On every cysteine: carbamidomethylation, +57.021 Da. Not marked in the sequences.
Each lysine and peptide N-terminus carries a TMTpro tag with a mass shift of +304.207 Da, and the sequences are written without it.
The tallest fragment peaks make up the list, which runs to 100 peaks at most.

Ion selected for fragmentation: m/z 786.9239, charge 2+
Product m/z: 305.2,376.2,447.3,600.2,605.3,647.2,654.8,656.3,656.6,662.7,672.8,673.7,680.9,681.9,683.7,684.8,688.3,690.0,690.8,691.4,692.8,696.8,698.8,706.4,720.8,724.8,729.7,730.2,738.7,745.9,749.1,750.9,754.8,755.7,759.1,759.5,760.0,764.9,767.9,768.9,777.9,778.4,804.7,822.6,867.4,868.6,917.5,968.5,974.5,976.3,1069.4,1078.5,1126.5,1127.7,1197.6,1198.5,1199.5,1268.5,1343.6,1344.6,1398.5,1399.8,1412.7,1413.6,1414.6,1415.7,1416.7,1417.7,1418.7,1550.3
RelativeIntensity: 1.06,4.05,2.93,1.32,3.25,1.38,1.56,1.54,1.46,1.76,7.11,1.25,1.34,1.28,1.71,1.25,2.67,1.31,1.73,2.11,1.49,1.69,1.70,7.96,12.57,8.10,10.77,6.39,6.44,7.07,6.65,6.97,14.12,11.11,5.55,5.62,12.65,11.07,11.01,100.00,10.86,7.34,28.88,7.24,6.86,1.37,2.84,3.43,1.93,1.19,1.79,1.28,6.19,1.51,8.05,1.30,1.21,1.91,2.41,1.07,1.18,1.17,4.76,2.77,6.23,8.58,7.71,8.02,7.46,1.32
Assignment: AAGTTPNGPAGAGAR [90%]
Mods: only the fixed ones | Mass error: -0.5 ppm | From protein: Hydrolase in cluster with formaldehyde/S-nitrosomycothiol reductase MscR (KY5_7791, A0A291QM78) | Location: 2-16 | Protein's organism: Streptomyces formicae | Neutral mass: 1571.833 Da | Order not shown by the fragments: G3-T4, P6-N7, G8-R15
Peaks accounted for: 777.9 p-H2O 2+, 1197.6 y14, 706.4 b5, 867.4 y10, 1126.5 y13, 376.2 b1, 968.5 y11, 605.3 b4, 447.3 b2, 917.5 b7, 688.3 b5-H2O, 868.6 y10 M+1, 1198.5 y14 M+1

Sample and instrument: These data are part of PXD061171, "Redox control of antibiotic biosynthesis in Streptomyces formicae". The sample is from Streptomyces formicae. The sample: material: whole-cell biomass; medium: SFM agar; time: 5 days growth. Digested with trypsin. Data were collected with CID fragmentation on Orbitrap Eclipse. The fragment scans are low resolution (about ±0.5 m/z).